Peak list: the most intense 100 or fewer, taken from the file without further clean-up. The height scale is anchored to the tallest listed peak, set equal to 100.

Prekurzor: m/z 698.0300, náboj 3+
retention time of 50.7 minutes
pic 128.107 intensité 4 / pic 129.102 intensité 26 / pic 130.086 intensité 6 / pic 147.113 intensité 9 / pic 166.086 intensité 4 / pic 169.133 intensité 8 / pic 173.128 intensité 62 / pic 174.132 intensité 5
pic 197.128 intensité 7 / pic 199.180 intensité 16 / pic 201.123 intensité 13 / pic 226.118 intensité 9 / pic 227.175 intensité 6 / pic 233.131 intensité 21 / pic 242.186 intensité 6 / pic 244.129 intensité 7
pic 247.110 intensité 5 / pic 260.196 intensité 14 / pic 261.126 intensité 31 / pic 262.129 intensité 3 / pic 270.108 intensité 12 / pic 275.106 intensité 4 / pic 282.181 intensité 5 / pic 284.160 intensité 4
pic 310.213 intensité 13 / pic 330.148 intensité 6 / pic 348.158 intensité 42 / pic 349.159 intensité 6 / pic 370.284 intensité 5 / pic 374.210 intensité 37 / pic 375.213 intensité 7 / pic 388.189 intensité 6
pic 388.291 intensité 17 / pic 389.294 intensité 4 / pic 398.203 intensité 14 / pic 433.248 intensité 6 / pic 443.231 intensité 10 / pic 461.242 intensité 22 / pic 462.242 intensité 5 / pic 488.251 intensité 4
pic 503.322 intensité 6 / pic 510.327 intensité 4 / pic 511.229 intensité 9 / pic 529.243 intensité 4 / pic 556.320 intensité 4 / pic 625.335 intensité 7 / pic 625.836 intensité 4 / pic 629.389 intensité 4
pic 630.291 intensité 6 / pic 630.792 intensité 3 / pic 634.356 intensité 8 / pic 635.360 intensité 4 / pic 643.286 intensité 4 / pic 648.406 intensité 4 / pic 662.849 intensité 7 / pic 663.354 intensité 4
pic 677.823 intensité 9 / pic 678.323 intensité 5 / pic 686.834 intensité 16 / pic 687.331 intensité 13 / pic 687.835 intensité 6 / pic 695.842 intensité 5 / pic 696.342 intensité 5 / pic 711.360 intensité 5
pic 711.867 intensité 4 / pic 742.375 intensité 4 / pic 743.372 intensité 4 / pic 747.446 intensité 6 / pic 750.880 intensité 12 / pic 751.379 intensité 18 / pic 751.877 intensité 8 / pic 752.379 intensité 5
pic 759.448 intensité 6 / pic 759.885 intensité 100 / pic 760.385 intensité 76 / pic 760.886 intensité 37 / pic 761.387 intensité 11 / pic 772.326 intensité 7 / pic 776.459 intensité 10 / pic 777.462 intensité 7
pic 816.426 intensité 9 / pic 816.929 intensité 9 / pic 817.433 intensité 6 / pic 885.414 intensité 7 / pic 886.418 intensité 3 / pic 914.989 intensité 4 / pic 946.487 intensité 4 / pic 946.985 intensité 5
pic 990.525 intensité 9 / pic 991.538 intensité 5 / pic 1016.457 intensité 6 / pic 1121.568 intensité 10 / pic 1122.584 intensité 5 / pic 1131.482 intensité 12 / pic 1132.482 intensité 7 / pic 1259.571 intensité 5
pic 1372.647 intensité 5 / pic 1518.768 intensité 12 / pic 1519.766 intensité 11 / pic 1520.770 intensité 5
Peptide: TVM(+15.99)LIPGDKMNEIMDKLK, 0.99
Monoisotopic mass: 2091.0778 Da | Precursor error: -4.6 ppm | Explained intensity: 76% | Source protein: BRCA2 and CDKN1A-interacting protein (BCCIP, Q9P287) | Location: 292-309 | Organism: Homo sapiens
Labelled peaks: [(759.89, "y13^2"), (760.39, "y13^2 13C"), (173.13, "a2"), (348.16, "b3"), (374.21, "internal-M(+15.99)LI"), (760.89, "y13^2 13C2"), (261.13, "internal-M(+15.99)L"), (129.10, "y1-H2O"), (461.24, "b4"), (233.13, "internal-M(+15.99)L-CO"), (751.38, "y13-NH3^2"), (388.29, "y3"), (199.18, "internal-LI-CO"), (260.20, "y2"), (398.20, "internal-PGDK"), (201.12, "b2"), (750.88, "y13-H2O^2"), (270.11, "internal-PGD"), (1518.77, "y13"), (761.39, "y13^2 13C3"), (1519.77, "y13 13C"), (1121.57, "y9"), (443.23, "b4-H2O"), (990.53, "y8"), (147.11, "y1"), (816.93, "y14^2 13C"), (816.43, "y14^2"), (634.36, "y5"), (751.88, "y13-NH3^2 13C"), (244.13, "internal-DK"), (375.21, "internal-M(+15.99)LI 13C"), (625.34, "y10^2"), (747.45, "y6"), (130.09, "y1-NH3"), (817.43, "y14^2 13C2"), (503.32, "y4"), (349.16, "b3 13C"), (227.18, "internal-LI"), (242.19, "y2-H2O"), (330.15, "b3-H2O"), (433.25, "a4"), (174.13, "a2 13C"), (462.24, "b4 13C"), (946.99, "y16^2 13C"), (752.38, "y13-NH3^2 13C2"), (711.36, "y12^2"), (247.11, "internal-VM(+15.99)"), (1520.77, "y13 13C2"), (510.33, "b5-CH4SO"), (556.32, "b5-H2O"), (625.84, "y10^2 13C"), (711.87, "y12^2 13C"), (946.49, "y16^2"), (643.29, "internal-PGDKMN"), (635.36, "y5 13C"), (389.29, "y3 13C"), (529.24, "internal-PGDKM"), (488.25, "internal-IMDK"), (284.16, "b3-CH4SO"), (262.13, "internal-M(+15.99)L 13C")]

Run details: Sample from Homo sapiens. The digestion used trypsin. Peptide fragmentation: HCD.